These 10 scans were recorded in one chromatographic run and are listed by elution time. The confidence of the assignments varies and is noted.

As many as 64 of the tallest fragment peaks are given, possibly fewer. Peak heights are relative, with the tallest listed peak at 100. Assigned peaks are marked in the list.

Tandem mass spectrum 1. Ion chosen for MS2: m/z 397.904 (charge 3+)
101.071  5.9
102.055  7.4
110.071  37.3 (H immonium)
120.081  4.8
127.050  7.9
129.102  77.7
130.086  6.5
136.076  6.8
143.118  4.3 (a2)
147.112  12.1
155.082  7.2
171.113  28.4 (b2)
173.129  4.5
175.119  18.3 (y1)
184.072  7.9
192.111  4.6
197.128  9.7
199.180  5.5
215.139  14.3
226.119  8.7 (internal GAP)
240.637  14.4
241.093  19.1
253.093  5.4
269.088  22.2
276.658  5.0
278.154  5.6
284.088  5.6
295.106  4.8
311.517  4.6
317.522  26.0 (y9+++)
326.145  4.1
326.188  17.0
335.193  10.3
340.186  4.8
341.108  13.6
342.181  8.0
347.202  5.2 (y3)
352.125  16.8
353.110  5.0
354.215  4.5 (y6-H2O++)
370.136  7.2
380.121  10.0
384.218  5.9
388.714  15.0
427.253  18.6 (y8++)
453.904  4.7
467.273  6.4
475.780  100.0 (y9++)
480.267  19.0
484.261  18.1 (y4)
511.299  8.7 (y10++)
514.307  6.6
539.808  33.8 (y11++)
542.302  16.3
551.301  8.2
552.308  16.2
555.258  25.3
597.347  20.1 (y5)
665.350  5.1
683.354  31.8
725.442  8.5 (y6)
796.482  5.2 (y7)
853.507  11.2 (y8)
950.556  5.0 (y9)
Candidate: IGAPGAKLHTAR
How sure: near certain, 99%
Explained intensity: 41%; Backbone bonds with an ion: 10 of 11; Protein: Argininosuccinate lyase (argH, B2UQD9); Location: 96-107; Precursor neutral mass: 1190.690 Da

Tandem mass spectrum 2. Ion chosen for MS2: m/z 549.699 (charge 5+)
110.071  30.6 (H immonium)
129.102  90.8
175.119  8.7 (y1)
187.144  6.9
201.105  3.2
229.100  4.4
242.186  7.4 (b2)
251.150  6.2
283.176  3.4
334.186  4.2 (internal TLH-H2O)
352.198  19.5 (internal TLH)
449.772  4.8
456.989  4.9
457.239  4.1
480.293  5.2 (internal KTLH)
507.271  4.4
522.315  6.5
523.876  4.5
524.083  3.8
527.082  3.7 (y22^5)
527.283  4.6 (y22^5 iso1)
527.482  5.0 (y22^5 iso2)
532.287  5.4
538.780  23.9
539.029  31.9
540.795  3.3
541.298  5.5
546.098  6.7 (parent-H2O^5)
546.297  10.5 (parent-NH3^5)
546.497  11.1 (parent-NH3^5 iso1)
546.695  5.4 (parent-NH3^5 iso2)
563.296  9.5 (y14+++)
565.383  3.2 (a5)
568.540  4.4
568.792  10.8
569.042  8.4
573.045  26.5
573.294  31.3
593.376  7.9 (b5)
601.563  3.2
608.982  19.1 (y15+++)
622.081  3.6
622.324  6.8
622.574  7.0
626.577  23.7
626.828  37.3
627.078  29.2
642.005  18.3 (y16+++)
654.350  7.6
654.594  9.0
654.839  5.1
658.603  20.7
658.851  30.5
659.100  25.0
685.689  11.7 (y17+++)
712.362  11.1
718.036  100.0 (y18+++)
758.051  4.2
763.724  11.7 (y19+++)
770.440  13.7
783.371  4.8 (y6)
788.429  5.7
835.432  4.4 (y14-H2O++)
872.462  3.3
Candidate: LKTLHPMVHGGLLHRRDNEEHVR
How sure: very likely, 90%
Explained intensity: 36%; Backbone bonds with an ion: 10 of 22; Protein: Bifunctional purine biosynthesis protein PurH (purH, B2URE6); Location: 64-86; Precursor neutral mass: 2743.459 Da

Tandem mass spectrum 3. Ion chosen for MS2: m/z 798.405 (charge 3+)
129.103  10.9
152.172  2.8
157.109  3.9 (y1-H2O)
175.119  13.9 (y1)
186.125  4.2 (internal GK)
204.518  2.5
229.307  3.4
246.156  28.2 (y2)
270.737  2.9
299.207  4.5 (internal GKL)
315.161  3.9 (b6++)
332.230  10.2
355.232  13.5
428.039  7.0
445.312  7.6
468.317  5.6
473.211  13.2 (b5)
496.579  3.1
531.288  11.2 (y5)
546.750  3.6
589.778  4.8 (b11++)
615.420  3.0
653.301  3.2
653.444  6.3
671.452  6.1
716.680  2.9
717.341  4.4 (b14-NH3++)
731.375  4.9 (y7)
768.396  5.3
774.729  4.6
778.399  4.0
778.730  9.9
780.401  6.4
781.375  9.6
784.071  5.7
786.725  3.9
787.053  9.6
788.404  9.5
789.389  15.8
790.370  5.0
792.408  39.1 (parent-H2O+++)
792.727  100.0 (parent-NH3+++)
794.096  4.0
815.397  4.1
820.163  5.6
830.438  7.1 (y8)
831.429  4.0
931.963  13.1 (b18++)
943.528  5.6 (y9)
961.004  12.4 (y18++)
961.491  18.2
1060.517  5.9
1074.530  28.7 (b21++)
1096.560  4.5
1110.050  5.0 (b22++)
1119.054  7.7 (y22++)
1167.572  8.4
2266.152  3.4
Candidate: RGSGDRYGQNSSGKLVAEGVEAR
How sure: very likely, 90%
Explained intensity: 57%; Backbone bonds with an ion: 10 of 22; Protein: Inosine-5'-monophosphate dehydrogenase (guaB, B2UQ38); Location: 395-417; Precursor neutral mass: 2392.193 Da

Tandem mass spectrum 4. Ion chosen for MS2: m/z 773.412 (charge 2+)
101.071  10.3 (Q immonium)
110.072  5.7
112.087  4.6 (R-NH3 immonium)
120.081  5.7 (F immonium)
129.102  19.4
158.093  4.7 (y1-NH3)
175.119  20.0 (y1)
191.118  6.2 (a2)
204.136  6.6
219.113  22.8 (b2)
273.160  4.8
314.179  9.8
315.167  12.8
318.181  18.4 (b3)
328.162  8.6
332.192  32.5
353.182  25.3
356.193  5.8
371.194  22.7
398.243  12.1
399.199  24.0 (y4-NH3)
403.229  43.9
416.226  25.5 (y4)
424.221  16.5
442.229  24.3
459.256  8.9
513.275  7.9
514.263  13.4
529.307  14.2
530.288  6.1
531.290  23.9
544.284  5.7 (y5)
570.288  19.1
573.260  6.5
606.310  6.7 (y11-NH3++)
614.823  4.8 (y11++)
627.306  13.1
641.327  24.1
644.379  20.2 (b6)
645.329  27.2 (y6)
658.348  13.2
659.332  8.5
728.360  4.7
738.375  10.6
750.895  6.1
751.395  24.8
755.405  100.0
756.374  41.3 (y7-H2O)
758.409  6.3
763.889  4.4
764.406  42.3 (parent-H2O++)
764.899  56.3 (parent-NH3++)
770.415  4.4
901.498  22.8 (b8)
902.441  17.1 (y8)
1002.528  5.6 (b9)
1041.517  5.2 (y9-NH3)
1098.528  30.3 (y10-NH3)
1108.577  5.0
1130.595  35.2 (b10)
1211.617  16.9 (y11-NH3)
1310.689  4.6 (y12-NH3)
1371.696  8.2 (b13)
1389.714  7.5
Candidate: FAVIGRQETQPSGR
How sure: near certain, 99%
Explained intensity: 46%; Backbone bonds with an ion: 7 of 13; Protein: Bifunctional chorismate mutase/prephenate dehydratase (Amuc_0009, B2UL67); Location: 286-299; Precursor neutral mass: 1544.809 Da

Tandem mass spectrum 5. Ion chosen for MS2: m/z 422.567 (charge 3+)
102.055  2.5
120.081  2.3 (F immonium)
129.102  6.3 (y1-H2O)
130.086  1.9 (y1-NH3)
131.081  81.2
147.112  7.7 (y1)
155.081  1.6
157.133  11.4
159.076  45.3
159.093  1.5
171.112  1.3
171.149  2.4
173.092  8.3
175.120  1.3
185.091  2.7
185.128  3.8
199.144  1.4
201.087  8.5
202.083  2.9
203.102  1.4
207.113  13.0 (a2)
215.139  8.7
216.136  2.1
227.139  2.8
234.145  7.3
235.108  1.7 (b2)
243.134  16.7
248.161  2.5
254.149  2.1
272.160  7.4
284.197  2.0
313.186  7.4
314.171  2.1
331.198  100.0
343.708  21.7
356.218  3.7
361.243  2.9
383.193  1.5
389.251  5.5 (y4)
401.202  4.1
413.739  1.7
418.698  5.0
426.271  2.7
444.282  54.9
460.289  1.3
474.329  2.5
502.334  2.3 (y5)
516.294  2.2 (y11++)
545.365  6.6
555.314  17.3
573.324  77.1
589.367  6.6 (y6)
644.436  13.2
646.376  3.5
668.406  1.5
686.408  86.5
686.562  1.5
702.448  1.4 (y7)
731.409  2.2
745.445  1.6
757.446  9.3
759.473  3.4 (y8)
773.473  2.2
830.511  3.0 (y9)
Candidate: SFSNAGLSIGGKK
How sure: very likely, 90%
Explained intensity: 8%; Backbone bonds with an ion: 8 of 12; Protein: Alpha-1,3-galactosidase B (glaB, B2UNU8); Location: 91-103; Precursor neutral mass: 1264.679 Da
Further peaks fit a co-eluting peptide: SAIELPSK [z=2] - b2 159.076, y2 234.145, b3 272.160, y3 331.198, b4 401.202, y4 444.282, y5 573.324, y6 686.408, y7 757.446

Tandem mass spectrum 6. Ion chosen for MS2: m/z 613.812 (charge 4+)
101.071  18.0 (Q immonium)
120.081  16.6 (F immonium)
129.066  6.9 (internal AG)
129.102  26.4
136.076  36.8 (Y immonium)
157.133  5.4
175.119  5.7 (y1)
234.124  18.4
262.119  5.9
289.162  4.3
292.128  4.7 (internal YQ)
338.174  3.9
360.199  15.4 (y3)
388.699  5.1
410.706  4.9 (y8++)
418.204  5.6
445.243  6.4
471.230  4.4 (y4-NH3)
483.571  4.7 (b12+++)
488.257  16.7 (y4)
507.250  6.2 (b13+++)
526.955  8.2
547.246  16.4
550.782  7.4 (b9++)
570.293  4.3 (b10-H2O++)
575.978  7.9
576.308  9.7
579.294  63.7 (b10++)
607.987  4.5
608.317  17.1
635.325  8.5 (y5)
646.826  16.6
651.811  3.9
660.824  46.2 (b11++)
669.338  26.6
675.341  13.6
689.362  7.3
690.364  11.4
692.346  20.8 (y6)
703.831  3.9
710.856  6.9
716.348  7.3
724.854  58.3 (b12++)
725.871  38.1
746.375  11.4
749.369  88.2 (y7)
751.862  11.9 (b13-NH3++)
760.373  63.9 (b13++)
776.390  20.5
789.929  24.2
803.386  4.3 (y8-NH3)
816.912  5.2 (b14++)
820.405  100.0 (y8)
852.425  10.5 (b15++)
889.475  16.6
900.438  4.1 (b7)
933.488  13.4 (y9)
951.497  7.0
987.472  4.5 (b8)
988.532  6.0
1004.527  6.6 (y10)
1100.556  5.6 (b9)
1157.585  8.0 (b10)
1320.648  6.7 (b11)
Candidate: KIDREEESLGYQAIAGGFQGQR
How sure: near certain, 99%
Explained intensity: 65%; Backbone bonds with an ion: 14 of 21; Protein: L-fucose isomerase (fucI, B2UN39); Location: 281-302; Precursor neutral mass: 2451.219 Da
Further peaks fit a co-eluting peptide: NFKAEVYVLTKEEGGR [z=3] - b2 262.119, y3 289.162, y4 418.204, y5 547.246, y6 675.341, b6 689.362, y7 776.390, y8 889.475, b8 951.497

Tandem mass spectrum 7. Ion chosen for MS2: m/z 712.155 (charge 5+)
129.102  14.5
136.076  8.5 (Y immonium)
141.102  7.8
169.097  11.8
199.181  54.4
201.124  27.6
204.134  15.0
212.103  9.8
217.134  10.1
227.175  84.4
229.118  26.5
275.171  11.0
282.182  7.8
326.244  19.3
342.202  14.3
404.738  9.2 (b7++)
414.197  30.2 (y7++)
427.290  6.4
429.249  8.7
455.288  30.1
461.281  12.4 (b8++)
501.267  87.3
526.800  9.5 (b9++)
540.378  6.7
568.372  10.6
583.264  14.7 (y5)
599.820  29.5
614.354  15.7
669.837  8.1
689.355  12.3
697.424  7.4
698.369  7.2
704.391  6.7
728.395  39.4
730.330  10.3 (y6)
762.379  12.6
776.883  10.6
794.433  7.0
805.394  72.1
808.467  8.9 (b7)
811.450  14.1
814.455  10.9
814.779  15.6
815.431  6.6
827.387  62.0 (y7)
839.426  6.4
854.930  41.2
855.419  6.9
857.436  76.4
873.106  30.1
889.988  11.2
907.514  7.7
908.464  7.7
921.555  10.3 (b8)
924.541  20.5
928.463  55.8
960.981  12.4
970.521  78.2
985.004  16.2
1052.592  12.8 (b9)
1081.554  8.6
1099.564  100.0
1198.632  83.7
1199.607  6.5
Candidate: KSQHTLIIMPTWNDEKNGPDNPGGVPFYGMGR
How sure: toss-up, 60%
Alternative assignments: something else [toss-up, 40%]
Precursor neutral mass: 3555.739 Da
Further peaks fit a co-eluting peptide: LLVELENLPEAGK [z=2] - y2 204.134, b2 227.175, y3 275.171, b3 326.244, b4 455.288, y5 501.267, b5 568.372, y6 614.354, y7 728.395, b7 811.450, y8 857.436, b8 924.541, y9 970.521, y10 1099.564, y11 1198.632

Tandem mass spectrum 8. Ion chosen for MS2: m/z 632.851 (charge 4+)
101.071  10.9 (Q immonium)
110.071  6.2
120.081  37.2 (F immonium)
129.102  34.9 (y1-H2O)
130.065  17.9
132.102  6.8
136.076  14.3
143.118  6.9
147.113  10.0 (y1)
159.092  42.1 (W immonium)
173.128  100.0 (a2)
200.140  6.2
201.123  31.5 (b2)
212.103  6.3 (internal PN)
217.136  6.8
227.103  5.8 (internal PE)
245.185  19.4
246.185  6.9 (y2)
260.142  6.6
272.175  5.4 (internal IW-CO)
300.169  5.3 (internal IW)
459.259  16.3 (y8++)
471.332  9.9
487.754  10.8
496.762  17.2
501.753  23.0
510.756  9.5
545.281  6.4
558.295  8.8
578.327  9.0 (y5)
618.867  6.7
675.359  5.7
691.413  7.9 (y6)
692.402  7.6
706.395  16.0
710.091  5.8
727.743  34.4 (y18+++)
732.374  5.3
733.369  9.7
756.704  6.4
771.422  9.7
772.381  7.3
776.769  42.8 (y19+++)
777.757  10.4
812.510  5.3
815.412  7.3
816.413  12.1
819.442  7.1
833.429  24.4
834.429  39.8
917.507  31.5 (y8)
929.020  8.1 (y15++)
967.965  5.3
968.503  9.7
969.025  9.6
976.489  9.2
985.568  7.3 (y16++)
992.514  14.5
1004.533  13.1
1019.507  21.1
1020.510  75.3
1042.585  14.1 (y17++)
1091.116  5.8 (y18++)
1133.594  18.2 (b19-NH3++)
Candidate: TVFPNLQEKRIWVPELGQFVK
How sure: very likely, 90%
Explained intensity: 49%; Backbone bonds with an ion: 10 of 20; Protein: Large ribosomal subunit protein bL28 (rpmB, B2URC9); Location: 41-61; Precursor neutral mass: 2527.375 Da
Further peaks fit a co-eluting peptide: NLRQYGTWLI [z=2] - y1 132.102, y2 245.185, b5 675.359, b6 732.374, b7 833.429, b8 1019.507

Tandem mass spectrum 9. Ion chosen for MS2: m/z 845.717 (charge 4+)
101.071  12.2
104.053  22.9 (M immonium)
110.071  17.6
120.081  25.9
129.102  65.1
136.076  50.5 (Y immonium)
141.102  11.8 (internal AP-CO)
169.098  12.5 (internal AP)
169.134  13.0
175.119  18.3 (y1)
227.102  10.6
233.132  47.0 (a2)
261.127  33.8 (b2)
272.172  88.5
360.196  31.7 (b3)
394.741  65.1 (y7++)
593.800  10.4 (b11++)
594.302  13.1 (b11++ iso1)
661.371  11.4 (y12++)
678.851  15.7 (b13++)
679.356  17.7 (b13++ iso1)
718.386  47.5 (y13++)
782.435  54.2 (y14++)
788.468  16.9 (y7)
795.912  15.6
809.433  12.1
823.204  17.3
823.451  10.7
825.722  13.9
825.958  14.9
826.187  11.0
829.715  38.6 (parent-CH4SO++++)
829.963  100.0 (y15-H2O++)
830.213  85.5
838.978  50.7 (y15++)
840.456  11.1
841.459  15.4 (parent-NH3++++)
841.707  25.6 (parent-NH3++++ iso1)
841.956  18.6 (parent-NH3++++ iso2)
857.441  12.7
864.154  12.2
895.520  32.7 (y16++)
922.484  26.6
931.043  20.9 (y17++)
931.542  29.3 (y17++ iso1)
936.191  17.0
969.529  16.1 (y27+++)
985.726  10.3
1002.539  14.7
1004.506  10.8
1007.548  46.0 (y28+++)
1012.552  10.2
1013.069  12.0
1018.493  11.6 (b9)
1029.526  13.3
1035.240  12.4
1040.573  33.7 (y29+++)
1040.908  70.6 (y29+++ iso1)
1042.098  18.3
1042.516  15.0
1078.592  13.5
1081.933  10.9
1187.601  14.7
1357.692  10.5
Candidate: M[Oxidation]LVNTTDRAPALGYAILKNLAYADGLRVSTR
How sure: very likely, 90%
Explained intensity: 60%; Backbone bonds with an ion: 14 of 30; Protein: Uncharacterized protein (Amuc_1656, B2UM31); Location: 150-180; Precursor neutral mass: 3378.839 Da

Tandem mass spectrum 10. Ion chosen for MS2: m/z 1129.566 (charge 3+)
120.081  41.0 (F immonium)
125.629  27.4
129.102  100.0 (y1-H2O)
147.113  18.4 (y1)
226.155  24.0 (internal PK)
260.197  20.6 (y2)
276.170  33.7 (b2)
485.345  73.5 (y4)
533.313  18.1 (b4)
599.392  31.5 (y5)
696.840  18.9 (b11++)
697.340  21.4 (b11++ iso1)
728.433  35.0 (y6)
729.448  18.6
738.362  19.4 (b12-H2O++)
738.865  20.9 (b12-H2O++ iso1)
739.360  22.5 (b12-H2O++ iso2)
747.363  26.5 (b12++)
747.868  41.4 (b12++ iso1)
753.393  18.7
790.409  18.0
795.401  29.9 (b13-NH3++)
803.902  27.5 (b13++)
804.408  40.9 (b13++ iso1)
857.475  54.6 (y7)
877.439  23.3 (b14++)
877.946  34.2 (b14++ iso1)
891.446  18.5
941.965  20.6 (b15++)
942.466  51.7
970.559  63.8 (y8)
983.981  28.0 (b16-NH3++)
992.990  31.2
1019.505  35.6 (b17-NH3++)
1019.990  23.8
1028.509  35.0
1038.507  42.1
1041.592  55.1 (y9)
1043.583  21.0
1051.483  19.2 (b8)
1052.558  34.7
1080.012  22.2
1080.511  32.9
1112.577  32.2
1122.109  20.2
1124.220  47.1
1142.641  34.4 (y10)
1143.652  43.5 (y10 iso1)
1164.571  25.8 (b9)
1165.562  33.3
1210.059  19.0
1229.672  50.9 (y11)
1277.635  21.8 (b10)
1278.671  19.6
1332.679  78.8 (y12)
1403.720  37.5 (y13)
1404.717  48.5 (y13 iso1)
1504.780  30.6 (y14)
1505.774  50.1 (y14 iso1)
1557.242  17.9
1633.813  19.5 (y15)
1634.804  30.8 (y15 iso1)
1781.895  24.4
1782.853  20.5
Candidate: FKKEMEEELLDTLFETACSTALEENPKLK
How sure: near certain, 99%
Explained intensity: 70%; Backbone bonds with an ion: 22 of 28; Protein: Trigger factor (tig, B2UQZ3); Location: 58-86; Precursor neutral mass: 3385.676 Da

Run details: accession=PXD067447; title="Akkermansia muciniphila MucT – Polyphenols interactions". The sample was obtained from Akkermansia muciniphila ATCC BAA-835. Experimental condition: strain: MucT (ATCC BAA-835); material: cells; medium: basal medium; treatment: vehicle control; time: 21 h. Proteins were digested with trypsin. MS/MS on Orbitrap Exploris 480, fragmentation by HCD.